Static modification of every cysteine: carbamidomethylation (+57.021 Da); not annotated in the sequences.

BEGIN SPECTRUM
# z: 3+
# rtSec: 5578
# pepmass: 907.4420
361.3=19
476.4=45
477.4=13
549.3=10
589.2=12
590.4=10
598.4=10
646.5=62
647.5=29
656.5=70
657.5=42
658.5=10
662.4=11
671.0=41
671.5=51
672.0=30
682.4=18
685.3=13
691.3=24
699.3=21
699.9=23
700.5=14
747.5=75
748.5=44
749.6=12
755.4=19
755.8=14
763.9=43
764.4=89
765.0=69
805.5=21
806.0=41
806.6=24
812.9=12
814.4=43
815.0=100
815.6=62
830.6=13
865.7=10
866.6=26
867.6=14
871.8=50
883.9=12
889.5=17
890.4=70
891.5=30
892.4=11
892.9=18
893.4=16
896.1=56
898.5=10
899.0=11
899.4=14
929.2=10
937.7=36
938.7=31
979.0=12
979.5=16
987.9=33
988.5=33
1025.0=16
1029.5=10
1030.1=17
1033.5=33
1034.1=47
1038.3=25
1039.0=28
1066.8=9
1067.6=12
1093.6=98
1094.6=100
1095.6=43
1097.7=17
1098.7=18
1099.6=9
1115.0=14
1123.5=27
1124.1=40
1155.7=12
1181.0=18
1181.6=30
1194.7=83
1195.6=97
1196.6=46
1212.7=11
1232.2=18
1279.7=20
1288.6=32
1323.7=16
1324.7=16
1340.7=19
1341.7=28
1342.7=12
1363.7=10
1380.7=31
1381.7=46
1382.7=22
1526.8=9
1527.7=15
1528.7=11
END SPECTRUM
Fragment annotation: 361.3 is y3 +ITK; 1194.7 is y11; 890.4 is y16++; 1124.1 is y20++; 699.3 is b8; 1097.7 is b11 +IER; 549.3 is b11++; 1526.8 is b15; 763.9 is b15++; 1181.0 is y22++ or b23++
Top candidate: ADSSGGSHIERGDWAASPKYSLSITK, probability 85%
PTMs: none
Error: -5.9 ppm
Explained intensity: 11%
Bond coverage: 6 of 25
From protein: Calpain catalytic domain-containing protein (AB1Y20_010974, A0AB34IMP4)
Protein's organism: Prymnesium parvum
Residues the ladder does not order: A1-G6, S7-H8, I9-E10, G12-A15, A16-S23, I24-K26

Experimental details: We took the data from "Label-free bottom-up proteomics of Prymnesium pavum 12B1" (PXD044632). Sampled organism(s): Prymnesium parvum. Experimental condition: strain: 12B1; material: lyophilized cell pellet; extract: tryptic peptides (urea/SDS lysate). The digest was prepared with trypsin. Acquired on Orbitrap Fusion with CID. Fragments were measured at unit resolution, so match them within 0.5 m/z.